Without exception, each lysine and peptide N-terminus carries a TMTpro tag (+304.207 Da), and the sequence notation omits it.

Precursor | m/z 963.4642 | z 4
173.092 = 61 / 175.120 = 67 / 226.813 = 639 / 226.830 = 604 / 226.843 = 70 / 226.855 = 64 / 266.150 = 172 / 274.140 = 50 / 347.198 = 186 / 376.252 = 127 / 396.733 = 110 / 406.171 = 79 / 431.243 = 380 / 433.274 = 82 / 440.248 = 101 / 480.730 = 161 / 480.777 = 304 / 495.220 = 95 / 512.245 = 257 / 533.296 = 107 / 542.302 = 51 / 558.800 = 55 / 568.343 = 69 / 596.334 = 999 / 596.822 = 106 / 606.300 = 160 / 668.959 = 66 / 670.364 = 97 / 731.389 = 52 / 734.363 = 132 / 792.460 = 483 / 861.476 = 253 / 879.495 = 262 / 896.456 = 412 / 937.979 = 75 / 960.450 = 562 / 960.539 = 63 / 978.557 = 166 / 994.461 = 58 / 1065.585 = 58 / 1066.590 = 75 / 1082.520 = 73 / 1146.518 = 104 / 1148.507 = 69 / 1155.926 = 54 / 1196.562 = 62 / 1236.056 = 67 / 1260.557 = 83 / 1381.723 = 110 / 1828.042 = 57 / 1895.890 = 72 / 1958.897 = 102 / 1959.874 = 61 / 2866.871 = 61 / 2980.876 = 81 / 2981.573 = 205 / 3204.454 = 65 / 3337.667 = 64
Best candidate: AGYPVSVSSGATPAASNAPSVESAQNGEPEQGNM[Oxidation]LR
Probability correct: 90%
Competing matches: none
Modified residues: oxidation on M34
Calculated monoisotopic mass: 3849.8400 Da
Precursor error: -3.2 ppm
Backbone bonds with an ion: 15 of 35
Residues whose order the peaks leave open: P4-V5, S9-T12, P13-A18, P19-Q25, G27-E28, P29-E30, G32-L35
Peak assignments: 173.092 internal AT; 175.120 y1; 274.140 internal SVS; 376.252 b1; 433.274 b2; 480.730 y8^2; 512.245 internal PAASNA; 542.302 y5-CH4SO; 568.343 a3; 596.334 b3; 606.300 y5; 670.364 y6-CH4SO; 734.363 y6; 792.460 b5; 861.476 b6-H2O; 879.495 b6; 896.456 y8-CH4SO; 960.450 y8; 960.539 b7-H2O; 978.557 b7; 1065.585 b8; 1066.590 b8 iso1; 1082.520 y10-CH4SO; 1146.518 y10; 1196.562 y11-CH4SO; 1260.557 y11; 1381.723 b12; 1958.897 y18

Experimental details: Protease: trypsin. The mass spectrometer used for acquisition was Orbitrap Fusion Lumos.